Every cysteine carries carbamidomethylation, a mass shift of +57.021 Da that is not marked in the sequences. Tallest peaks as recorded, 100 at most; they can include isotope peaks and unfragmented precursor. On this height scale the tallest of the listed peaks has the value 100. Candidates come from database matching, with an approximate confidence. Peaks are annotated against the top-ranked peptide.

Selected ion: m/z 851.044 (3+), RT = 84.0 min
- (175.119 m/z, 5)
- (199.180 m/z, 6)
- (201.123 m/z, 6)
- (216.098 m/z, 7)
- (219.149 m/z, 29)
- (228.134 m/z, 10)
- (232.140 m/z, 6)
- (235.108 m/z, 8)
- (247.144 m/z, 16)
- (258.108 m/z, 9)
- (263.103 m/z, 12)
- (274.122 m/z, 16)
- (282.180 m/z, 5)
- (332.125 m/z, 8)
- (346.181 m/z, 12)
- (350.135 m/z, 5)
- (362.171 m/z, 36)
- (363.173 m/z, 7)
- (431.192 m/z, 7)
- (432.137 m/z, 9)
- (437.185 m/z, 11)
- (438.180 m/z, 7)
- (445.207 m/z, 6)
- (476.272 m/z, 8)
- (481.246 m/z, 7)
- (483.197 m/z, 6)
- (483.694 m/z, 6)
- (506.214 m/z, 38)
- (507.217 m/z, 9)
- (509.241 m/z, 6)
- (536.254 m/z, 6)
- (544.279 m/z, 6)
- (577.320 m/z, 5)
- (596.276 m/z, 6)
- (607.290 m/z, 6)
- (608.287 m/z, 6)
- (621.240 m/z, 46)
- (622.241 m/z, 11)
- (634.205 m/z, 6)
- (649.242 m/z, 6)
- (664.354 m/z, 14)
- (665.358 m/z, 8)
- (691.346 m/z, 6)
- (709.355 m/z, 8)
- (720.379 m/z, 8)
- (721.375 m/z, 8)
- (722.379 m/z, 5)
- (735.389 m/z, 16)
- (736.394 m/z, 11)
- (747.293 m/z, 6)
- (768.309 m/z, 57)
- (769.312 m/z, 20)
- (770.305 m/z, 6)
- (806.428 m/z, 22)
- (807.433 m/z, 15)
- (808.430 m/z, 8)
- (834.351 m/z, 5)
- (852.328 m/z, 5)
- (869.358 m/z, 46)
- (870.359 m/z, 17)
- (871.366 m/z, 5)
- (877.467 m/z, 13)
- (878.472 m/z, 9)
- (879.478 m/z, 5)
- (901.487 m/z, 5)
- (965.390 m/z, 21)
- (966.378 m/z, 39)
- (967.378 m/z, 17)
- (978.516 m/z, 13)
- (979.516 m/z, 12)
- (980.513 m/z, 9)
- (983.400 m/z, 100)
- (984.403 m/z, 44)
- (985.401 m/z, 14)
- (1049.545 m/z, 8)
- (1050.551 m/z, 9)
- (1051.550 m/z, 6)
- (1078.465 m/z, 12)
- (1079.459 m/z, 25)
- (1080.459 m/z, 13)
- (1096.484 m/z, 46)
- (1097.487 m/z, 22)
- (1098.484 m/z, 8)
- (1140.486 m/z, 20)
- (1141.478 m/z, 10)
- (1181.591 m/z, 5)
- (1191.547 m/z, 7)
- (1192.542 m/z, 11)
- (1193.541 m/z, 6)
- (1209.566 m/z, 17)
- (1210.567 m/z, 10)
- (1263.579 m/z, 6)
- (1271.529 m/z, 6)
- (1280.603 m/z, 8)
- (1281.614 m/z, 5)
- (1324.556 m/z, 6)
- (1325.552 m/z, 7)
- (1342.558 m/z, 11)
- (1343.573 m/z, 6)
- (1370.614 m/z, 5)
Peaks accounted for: 175.119 y1; 232.140 y2; 346.181 y3; 506.214 y4; 621.240 y5; 768.309 y6; 869.358 y7; 983.400 y8; 1096.484 y9; 1209.566 y10; 1280.603 y11; 247.144 b2; 362.171 b3; 509.241 b4; 596.276 b5; 709.355 b6; 1140.486 b10; 1271.529 b11; 1342.558 b12; 965.390 y8-H2O; 966.378 y8-NH3; 483.197 y8-H2O++; 1078.465 y9-H2O; 1079.459 y9-NH3; 1191.547 y10-H2O; 1192.542 y10-NH3; 1263.579 y11-NH3; 691.346 b6-H2O; 1324.556 b12-H2O; 219.149 a2; 481.246 a4; 201.123 int. SL; 216.098 int. NT; 228.134 int. LN; 235.108 int. FS; 263.103 int. FD; 332.125 int. DFS-H2O; 350.135 int. DFS; 432.137 int. SNDD; 363.173 b3 M+1; 483.694 y8-H2O++ M+1; 507.217 y4 M+1; 622.241 y5 M+1; 769.312 y6 M+1; 870.359 y7 M+1; 871.366 y7 M+2; 967.378 y8-NH3 M+1; 984.403 y8 M+1; 985.401 y8 M+2; 1080.459 y9-NH3 M+1; 1097.487 y9 M+1; 1098.484 y9 M+2; 1193.541 y10-NH3 M+1; 1210.567 y10 M+1; 1281.614 y11 M+1; 1325.552 b12-H2O M+1
Candidate: VFDFSLSNDDMALLNTFDCNGR (99%)
Modifications: only the fixed ones
Elemental formula: C109H163N29O38S2
Monoisotopic mass: 2550.1155 Da
Matched intensity: 72%
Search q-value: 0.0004
Taxon: Psylliodes chrysocephalus
Observed mass: 2550.110 Da
Residues whose order the peaks leave open: V1-F2, S7-D10

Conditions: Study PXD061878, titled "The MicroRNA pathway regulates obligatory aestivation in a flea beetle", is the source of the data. Organism(s): Psylliodes chrysocephalus. Sample conditions: material: whole body, adult females (pool of 4). Digestion enzyme: trypsin. The instrument in this experiment was Q Exactive; ions were fragmented by HCD.